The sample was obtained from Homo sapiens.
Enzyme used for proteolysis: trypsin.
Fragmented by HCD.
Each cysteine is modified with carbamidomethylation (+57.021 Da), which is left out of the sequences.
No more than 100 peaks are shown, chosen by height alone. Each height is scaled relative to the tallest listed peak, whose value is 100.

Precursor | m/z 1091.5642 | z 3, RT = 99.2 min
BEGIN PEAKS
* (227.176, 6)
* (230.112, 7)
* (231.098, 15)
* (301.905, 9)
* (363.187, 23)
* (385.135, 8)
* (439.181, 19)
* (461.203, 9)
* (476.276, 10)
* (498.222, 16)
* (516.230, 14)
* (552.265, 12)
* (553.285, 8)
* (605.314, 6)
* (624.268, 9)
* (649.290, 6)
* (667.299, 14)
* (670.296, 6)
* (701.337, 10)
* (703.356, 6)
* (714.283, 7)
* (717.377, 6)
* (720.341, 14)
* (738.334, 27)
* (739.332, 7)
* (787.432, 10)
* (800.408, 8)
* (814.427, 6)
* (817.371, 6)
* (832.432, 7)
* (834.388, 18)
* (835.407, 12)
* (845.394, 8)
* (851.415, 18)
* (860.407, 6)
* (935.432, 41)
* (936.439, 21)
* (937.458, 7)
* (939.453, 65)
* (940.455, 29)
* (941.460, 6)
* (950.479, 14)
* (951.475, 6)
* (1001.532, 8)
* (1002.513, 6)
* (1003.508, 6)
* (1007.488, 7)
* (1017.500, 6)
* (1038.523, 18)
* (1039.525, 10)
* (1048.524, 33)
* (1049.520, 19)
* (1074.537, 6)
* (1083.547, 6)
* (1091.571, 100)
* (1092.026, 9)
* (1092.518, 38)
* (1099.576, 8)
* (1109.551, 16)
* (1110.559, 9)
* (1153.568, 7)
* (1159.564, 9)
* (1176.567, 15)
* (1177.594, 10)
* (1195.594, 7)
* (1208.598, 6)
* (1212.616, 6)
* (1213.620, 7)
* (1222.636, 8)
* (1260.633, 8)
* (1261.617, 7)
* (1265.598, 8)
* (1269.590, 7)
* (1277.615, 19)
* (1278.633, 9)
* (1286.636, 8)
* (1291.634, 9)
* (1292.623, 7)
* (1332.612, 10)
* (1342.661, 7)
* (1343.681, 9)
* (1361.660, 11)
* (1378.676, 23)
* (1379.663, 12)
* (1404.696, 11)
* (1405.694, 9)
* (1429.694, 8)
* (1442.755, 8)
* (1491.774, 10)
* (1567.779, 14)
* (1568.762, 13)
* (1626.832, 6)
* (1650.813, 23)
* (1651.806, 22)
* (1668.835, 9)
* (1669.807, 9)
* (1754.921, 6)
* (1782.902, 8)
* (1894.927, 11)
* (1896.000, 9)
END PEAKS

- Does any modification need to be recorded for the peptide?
  Yes. To be listed: cyclisation to pyroglutamate on the N-terminus.

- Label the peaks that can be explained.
  y3 (363.187), y4 (476.276), y5 (605.314), y6 (720.341), y7 (834.388), y8 (935.432), y9 (1048.524), y10 (1176.567), y11 (1277.615), y12 (1378.676), y13 (1491.774), b4 (439.181), b5 (552.265), b6 (667.299), b7 (738.334), b8 (851.415), b9 (950.479), b12 (1291.634), b13 (1404.696), b14 (1567.779), b15 (1668.835), y7-NH3 (817.371), y10-NH3 (1159.564), y12-NH3 (1361.660), y20-NH3++ (1153.568), b6-H2O (649.290), b15-H2O (1650.813), int IL (227.176), int TQ (230.112), int TE (231.098), b7 isotope (739.332), y8 isotope (936.439), b9 isotope (951.475), y9 isotope (1049.520), b13 isotope (1405.694), b15-H2O isotope (1651.806)

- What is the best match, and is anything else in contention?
  * [Gln->pyro-Glu]-QPTELDALVFGHLYTILTTQLTNDELSEK (90%)

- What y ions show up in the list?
  y3, y4, y5, y6, y7, y8, y9, y10, y11, y12 and y13.